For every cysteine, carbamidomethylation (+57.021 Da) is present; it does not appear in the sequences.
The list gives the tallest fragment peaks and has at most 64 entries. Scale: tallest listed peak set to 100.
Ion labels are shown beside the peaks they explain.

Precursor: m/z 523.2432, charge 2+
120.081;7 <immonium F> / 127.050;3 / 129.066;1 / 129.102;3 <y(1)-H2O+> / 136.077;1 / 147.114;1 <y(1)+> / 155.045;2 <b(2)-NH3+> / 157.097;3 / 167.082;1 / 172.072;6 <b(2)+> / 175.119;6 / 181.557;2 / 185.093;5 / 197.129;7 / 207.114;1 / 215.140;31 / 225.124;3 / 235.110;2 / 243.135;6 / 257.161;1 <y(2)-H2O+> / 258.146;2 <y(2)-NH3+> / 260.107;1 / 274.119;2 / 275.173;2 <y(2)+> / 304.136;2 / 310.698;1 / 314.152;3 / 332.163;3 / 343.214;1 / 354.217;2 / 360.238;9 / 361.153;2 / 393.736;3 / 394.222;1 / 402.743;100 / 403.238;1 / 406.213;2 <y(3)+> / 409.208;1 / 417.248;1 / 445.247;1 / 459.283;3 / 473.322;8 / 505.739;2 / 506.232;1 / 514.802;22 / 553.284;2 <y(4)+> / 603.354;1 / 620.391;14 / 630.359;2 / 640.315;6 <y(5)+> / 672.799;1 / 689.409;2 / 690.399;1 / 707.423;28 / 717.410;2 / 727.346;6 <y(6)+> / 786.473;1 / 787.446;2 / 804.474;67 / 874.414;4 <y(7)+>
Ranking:
1. GNFSSFMQK, 90%
Modified residues: none
Formula: C46H68N12O14S
Matched intensity: 11%
Cleavages seen: 7 of 8
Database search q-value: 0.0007
From protein: Glutamine--fructose-6-phosphate aminotransferase [isomerizing] 1 (GFPT1, Q06210)
Protein positions: 337-345
Order not fixed by the main ion series: G1-N2
Further peaks fit a co-eluting peptide: ELPSFLGKR (2+, m/z 523.80): y(1)+ 175.119, b(2)+ 243.135, y(3)+ 360.238, y(4)+ 473.322, y(5)+ 620.391, y(6)+ 707.423, y(7)+ 804.474

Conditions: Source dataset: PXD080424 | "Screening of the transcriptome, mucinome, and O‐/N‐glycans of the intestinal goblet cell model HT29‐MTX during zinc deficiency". The sample was taken from Homo sapiens. Digestion was done with trypsin. Tandem mass spectra were obtained on Orbitrap Eclipse by means of HCD fragmentation.